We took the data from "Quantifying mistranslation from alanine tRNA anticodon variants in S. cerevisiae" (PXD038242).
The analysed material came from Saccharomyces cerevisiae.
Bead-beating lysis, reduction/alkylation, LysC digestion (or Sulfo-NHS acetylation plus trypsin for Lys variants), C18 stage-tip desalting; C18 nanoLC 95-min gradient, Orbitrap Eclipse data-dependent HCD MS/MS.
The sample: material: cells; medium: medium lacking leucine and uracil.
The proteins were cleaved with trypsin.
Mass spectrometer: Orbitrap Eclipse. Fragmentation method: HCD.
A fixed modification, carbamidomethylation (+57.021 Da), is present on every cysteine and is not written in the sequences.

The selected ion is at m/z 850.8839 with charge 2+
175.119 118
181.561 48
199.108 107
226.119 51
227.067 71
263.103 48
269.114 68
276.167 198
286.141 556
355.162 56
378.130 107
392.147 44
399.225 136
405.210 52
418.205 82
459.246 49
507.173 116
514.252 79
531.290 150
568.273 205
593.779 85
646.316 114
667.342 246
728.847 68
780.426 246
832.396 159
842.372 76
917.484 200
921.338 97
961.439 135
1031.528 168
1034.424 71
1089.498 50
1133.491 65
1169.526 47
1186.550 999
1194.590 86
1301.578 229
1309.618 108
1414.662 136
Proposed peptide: [Acetyl]-SDFDYNHLVYETR (prob. 0.90)
Precursor mass error: +3.2 ppm
Intensity explained: 43%
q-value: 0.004
Fragment matches:
y5: 667.342
y6: 780.426
y4: 568.273
y7: 917.484
y2: 276.167
y8: 1031.528
y1: 175.119
b4: 507.173
y10: 1309.618
internal DFD: 378.130
b7: 921.338
y9: 1194.590
parent-NH3^2: 842.372
b2-H2O: 227.067
b8: 1034.424
y11^2: 728.847
b9: 1133.491
y3: 405.210
y7^2: 459.246
internal DF: 263.103
b3: 392.147